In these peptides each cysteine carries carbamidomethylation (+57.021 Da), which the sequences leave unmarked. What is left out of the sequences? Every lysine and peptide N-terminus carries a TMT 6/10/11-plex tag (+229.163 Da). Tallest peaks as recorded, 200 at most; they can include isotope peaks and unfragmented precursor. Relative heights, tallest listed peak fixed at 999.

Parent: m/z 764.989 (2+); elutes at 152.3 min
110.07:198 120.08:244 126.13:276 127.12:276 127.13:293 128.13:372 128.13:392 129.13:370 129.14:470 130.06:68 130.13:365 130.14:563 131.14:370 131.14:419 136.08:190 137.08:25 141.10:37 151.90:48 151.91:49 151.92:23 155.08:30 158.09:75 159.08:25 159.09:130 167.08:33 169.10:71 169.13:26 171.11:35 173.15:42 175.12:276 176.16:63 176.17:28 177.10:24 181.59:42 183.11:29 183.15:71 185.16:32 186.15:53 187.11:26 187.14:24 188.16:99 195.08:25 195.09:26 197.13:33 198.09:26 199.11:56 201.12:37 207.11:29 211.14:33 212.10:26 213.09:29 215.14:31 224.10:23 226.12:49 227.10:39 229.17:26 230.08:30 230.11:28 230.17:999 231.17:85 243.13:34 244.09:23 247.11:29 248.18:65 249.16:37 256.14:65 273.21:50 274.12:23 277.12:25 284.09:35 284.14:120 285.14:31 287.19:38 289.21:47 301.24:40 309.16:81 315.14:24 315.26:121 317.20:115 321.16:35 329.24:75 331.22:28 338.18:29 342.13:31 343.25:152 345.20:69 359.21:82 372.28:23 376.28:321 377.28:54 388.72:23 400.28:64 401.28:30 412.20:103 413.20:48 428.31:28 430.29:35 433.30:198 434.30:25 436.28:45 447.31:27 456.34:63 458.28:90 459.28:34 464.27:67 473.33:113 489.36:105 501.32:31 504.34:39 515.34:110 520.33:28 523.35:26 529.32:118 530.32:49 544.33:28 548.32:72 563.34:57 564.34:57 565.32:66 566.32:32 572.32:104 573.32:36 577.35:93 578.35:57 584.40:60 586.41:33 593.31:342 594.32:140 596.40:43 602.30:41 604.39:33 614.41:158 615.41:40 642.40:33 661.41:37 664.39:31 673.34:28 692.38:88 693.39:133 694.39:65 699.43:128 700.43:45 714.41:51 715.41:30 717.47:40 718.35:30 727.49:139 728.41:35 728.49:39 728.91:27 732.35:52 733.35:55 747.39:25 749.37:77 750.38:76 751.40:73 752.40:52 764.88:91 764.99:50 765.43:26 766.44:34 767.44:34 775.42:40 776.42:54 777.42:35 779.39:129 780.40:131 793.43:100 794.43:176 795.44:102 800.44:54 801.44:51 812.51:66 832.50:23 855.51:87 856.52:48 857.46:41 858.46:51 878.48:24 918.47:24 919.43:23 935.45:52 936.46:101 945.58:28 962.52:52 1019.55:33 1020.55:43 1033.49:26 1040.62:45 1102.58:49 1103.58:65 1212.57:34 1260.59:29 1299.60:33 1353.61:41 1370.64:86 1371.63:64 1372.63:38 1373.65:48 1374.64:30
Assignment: IIQLDLDLK, 90%
Formula: C65[13C]8H127N13[15N]2O19; Theoretical neutral mass: 1527.9642 Da; Explained intensity: 39%; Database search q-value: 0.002; Stretches of unproven order: none
Explained peaks: 126.13: reporter, 127.12: reporter, 127.13: reporter, 128.13: reporter, 128.13: reporter, 129.13: reporter, 129.14: reporter, 130.13: reporter, 130.14: reporter, 131.14: reporter, 131.14: reporter, 230.17: whole tag, 231.17: whole tag isotope, 315.26: a1, 343.25: b1, 376.28: y1, 377.28: y1 isotope, 456.34: b2, 489.36: y2, 584.40: b3, 604.39: y3, 717.47: y4, 764.99: precursor^2+, 812.51: b5, 832.50: y5, 945.58: y6, 1040.62: b7
Apparently also in the isolation window: DLNLDGFNDVVIGAPLEDDHGGAVYIYHGSGK/5 at m/z 763.99, with 433.30: y2, 458.28: b2, 520.33: y3, 572.32: b3, 577.35: y4, 714.41: y5, 800.44: b5, 857.46: b6

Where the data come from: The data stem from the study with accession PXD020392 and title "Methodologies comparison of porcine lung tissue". The origin of the sample is Sus scrofa domesticus. Sample details: material: lung tissue; tmt mix: control and hydrogen sulfide inhalation lung samples; fraction: fraction 4. Protein digestion was performed with trypsin. Spectra were acquired by HCD fragmentation; the instrument was Orbitrap Fusion Lumos.